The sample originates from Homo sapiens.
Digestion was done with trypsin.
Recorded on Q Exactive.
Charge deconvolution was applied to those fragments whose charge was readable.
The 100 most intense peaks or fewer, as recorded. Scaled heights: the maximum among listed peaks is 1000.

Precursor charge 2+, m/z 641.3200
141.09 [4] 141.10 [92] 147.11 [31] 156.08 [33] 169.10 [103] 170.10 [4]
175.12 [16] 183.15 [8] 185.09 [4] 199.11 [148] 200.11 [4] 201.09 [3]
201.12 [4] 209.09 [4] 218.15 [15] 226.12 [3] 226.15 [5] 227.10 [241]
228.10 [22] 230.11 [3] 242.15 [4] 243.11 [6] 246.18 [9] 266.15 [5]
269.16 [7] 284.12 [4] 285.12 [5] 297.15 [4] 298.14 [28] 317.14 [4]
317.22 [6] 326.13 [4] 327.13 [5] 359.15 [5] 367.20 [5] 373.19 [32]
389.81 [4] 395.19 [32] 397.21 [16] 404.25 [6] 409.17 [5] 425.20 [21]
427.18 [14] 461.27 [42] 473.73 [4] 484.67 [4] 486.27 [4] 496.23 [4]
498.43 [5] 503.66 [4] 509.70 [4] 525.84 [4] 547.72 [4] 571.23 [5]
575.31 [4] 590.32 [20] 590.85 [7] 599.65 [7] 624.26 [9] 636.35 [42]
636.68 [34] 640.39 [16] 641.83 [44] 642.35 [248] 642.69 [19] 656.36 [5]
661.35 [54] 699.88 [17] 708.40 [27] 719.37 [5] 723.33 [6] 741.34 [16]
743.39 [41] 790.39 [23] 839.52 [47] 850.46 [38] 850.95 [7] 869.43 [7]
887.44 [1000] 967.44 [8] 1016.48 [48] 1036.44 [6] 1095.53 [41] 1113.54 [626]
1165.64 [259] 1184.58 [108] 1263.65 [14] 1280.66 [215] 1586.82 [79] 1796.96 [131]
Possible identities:
* PAPEPEAEGSAVK [confident, 99%]
Modifications: none | Formula: C55H88N14O21 | Theoretical neutral mass: 1280.6248 Da | Precursor mass error: +0.5 ppm | Cleavages seen: 12 of 12 | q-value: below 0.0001 | Protein: Myocyte-specific enhancer factor 2D (MEF2D, Q14814) | Organism: Homo sapiens | Measured neutral mass: 1280.625 Da | Order taken from the database: none
Peak assignments: 141.10 a2 | 147.11 y1 | 169.10 b2 | 170.10 b2 isotope | 199.11 internal PE-CO | 200.11 internal PE-CO isotope | 201.09 internal EA | 209.09 internal PE-H2O | 227.10 internal PE | 228.10 internal PE isotope | 246.18 y2 | 266.15 b3 | 298.14 internal APE | 317.22 y3 | 395.19 b4 | 404.25 y4 | 427.18 internal EPEA | 461.27 y5 | 571.23 internal PEAEGS | 590.32 y6 | 661.35 y7 | 790.39 y8 | 869.43 y9-H2O | 887.44 y9 | 1016.48 y10 | 1036.44 b11 | 1095.53 y11-H2O | 1113.54 y11 | 1184.58 y12